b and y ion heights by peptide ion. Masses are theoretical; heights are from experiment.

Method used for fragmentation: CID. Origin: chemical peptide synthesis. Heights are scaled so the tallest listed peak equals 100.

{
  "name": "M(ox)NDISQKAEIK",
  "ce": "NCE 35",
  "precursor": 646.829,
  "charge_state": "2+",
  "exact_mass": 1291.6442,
  "mass_to_charge": [260.197,262.086,358.719,377.113,389.239,458.777,460.277,490.197,516.290,517.235,573.777,577.229,588.372,705.287,716.430,803.462,904.419,916.546,1031.573,1033.462,1146.546],
  "ab": [65.0,25.0,5.0,60.0,15.0,10.0,35.0,30.0,20.0,10.0,25.0,10.0,25.0,10.0,15.0,100.0,10.0,60.0,30.0,95.0,40.0],
  "label": ["y2","b2","y6^2","b3","y3","y8^2","y4","b4","y9^2","b9^2","b10^2","b5","y5","b6","y6","y7","b8","y8","y9","b9","b10"]
}

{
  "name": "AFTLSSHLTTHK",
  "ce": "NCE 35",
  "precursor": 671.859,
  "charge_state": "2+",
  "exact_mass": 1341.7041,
  "mass_to_charge": [219.113,284.172,320.160,372.687,385.219,433.245,455.741,479.753,486.267,512.283,520.277,562.807,599.351,607.309,636.341,736.410,744.367,823.442,857.452,910.474,958.499,1023.558,1059.547,1124.606,1196.606],
  "ab": [4.8,9.5,23.8,4.8,14.3,4.8,14.3,9.5,42.8,19.0,4.8,85.7,71.4,52.4,38.1,33.3,19.0,52.4,47.6,100.0,19.0,33.3,19.0,28.6,47.6],
  "label": ["b2","y2","b3","b7^2","y3","b4","y8^2","b9^2","y4","y9^2","b5","y10^2","y5","b6","y11^2","y6","b7","y7","b8","y8","b9","y9","b10","y10","b11"]
}

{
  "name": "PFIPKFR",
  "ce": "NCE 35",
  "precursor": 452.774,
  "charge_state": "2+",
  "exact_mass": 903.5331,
  "mass_to_charge": [175.119,245.128,322.187,330.713,358.213,404.247,547.335,660.419,730.429,807.488],
  "ab": [6.0,59.0,3.0,7.0,26.0,5.0,100.0,27.0,1.0,5.0],
  "label": ["y1","b2","y2","y5^2","b3","y6^2","y4","y5","b6","y6"]
}

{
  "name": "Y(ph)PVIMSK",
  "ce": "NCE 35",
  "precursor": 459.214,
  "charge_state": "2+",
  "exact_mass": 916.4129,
  "mass_to_charge": [147.113,234.145,337.699,341.090,365.185,440.158,478.269,553.242,577.338,674.391,684.283,771.315],
  "ab": [4.0,19.0,19.0,50.0,89.0,51.0,100.0,37.0,70.0,29.0,23.0,3.0],
  "label": ["y1","y2","y6^2","b2","y3","b3","y4","b4","y5","y6","b5","b6"]
}

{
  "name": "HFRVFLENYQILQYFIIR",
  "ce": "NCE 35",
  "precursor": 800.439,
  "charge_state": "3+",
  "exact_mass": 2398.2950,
  "mass_to_charge": [285.135,288.203,344.190,356.213,400.732,401.287,465.253,476.784,522.275,533.326,540.304,548.355,597.356,603.806,667.836,678.887,687.373,711.419,724.378,735.909,780.920,839.477,844.949,856.972,926.481,929.499,930.506,952.561,980.041,1000.015,1043.542,1056.557,1058.091,1065.646,1113.099,1131.625,1193.704,1206.605,1334.664,1356.767,1447.748,1470.810,1560.832,1599.853],
  "ab": [4.0,7.0,1.0,2.0,2.0,12.0,5.0,3.0,14.0,1.0,4.0,21.0,5.0,24.0,94.0,9.0,17.0,42.0,100.0,9.0,64.0,42.0,47.0,6.0,26.0,6.0,4.0,56.0,3.0,17.0,10.0,29.0,13.0,34.0,14.0,7.0,15.0,8.0,3.0,11.0,3.0,2.0,1.0,1.0],
  "label": ["b2","y2","b5^2","y5^2","b6^2","y3","b7^2","y7^2","b8^2","y8^2","b4","y4","y9^2","b9^2","b10^2","y10^2","b5","y5","b11^2","y11^2","b12^2","y6","b13^2","y13^2","b14^2","b7","y14^2","y7","y15^2","b15^2","b8","b16^2","y16^2","y8","b17^2","y17^2","y9","b9","b10","y10","b11","y11","b12","y12"]
}

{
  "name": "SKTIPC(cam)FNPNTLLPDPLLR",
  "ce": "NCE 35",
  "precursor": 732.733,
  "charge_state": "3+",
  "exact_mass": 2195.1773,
  "mass_to_charge": [288.203,355.713,401.287,412.255,417.713,430.266,468.797,474.734,498.340,519.321,523.260,527.319,580.282,613.367,624.869,630.806,681.891,687.349,710.420,743.890,755.425,792.416,823.504,834.418,835.440,849.930,883.967,898.456,936.588,940.509,948.461,954.998,991.032,1011.540,1037.635,1055.080,1159.556,1248.731,1373.688,1486.772],
  "ab": [2.0,13.0,3.0,4.0,1.0,1.0,2.0,2.0,16.0,1.0,1.0,5.0,3.0,6.0,14.0,5.0,4.0,21.0,100.0,11.0,1.0,2.0,36.0,2.0,3.0,4.0,3.0,40.0,8.0,2.0,14.0,12.0,2.0,10.0,2.0,1.0,1.0,2.0,1.0,2.0],
  "label": ["y2","y6^2","y3","y7^2","b7^2","b4","y8^2","b8^2","y4","y9^2","b9^2","b5","b10^2","y5","y11^2","b11^2","y12^2","b6","y6","b13^2","y13^2","b14^2","y7","b7","y14^2","b15^2","y15^2","b16^2","y8","y16^2","b8","b17^2","y17^2","b18^2","y9","y18^2","b10","y11","b12","b13"]
}

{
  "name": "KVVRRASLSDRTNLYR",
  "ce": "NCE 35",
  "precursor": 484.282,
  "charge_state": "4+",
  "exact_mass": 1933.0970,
  "mass_to_charge": [175.119,266.508,320.224,333.682,338.182,342.177,355.743,399.259,411.733,423.590,451.266,455.801,457.272,469.246,495.287,499.317,512.762,532.981,556.830,565.309,569.304,569.652,587.336,602.675,612.820,639.441,648.339,666.357,726.389],
  "ab": [14.9,2.1,14.9,2.1,19.2,6.4,4.3,4.3,95.8,31.9,27.7,8.5,10.6,46.8,19.2,6.4,19.2,23.4,100.0,34.0,10.6,25.5,74.5,17.0,23.4,12.8,44.7,19.2,4.3],
  "label": ["y1","b7^3","b5^2","y5^2","y2","y8^3","b6^2","b7^2","y6^2","b11^3","y3","b8^2","b12^3","y7^2","b13^3","b9^2","y8^2","b14^3","b10^2","y4","y9^2","y14^3","b15^3","y15^3","y10^2","b5","y11^2","y5","y12^2"]
}